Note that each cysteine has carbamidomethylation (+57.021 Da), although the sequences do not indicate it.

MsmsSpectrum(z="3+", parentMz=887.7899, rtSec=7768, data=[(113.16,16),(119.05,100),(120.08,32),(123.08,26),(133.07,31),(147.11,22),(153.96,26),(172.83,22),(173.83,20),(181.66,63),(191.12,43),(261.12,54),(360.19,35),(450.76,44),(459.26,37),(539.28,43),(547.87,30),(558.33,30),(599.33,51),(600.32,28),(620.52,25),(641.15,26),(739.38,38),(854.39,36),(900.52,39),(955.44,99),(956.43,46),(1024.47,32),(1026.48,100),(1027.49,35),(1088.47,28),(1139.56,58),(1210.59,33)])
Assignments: y(1) = 147.11 | y(4) = 539.28 | y(7) = 854.39 | y(8) = 955.44 | y(9) = 1026.48 | y(10) = 1139.56 | y(11) = 1210.59 | a(2) = 191.12 | PYV internal = 360.19 | PYVV internal = 459.26 | imm(F) = 120.08
Peptide candidates:
1. AFPYVVVTGIAMTTALATDAETTW(kyn)K - low
Neutral mass: 2660.348 Da

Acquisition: Species sampled: Mycobacterium tuberculosis H37Rv. Digested with trypsin. Data acquired on Orbitrap Eclipse.